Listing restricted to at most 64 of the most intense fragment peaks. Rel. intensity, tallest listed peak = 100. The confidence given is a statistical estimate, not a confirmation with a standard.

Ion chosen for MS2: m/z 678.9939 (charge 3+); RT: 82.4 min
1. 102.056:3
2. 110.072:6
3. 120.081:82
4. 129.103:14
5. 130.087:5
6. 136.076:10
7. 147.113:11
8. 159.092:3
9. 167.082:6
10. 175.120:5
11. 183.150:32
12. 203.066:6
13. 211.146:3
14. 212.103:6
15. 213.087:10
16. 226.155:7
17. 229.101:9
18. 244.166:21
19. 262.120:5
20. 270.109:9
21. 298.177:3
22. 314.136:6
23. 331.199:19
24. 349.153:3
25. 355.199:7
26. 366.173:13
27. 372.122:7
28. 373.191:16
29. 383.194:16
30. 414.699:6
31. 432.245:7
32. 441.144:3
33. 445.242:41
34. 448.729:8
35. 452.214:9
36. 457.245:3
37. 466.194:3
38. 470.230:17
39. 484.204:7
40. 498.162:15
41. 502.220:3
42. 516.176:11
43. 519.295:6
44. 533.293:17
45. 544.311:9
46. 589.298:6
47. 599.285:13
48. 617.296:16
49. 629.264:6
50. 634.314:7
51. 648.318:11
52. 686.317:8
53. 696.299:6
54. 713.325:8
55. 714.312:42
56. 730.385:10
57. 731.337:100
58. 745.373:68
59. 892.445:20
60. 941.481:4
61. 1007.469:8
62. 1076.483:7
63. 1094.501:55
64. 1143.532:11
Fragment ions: 120.081 = Imm-F | 129.103 = y1-18 | 130.087 = y1-17 | 147.113 = y1 | 183.150 = internal PI-28 | 203.066 = internal SD | 211.146 = internal PI | 212.103 = internal NP | 213.087 = b2 | 226.155 = y2-18 | 244.166 = y2 | 262.120 = internal FN | 270.109 = b3 | 298.177 = internal PIS | 314.136 = internal PDT | 331.199 = y3 | 349.153 = internal SFN | 355.199 = a4 | 373.191 = y7^2 | 383.194 = b4 | 432.245 = y4 | 452.214 = b5-18 | 470.230 = b5 | 533.293 = y5 | 589.298 = a6 | 599.285 = b6-18 | 617.296 = b6 | 648.318 = y6 | 713.325 = b7-18 | 714.312 = b7-17 | 731.337 = b7 | 745.373 = y7 | 892.445 = y8 | 941.481 = b9 | 1007.469 = y9 | 1076.483 = y10-18 | 1094.501 = y10 | 1143.532 = b11
Proposed peptides:
1. PN[Deamidated]GLSFNPISDFPDTTSPK (99%)
Mods: deamidation on N2
Mass error: +0.8 ppm
Intensity explained: 76%
Protein match: Kininogen-1 (KNG1, P01042)

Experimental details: The sample under study is from Homo sapiens. Experimental condition: material: kidney tissue; method: LC-MS/MS, Q Exactive HF. The peptide ions were fragmented by HCD.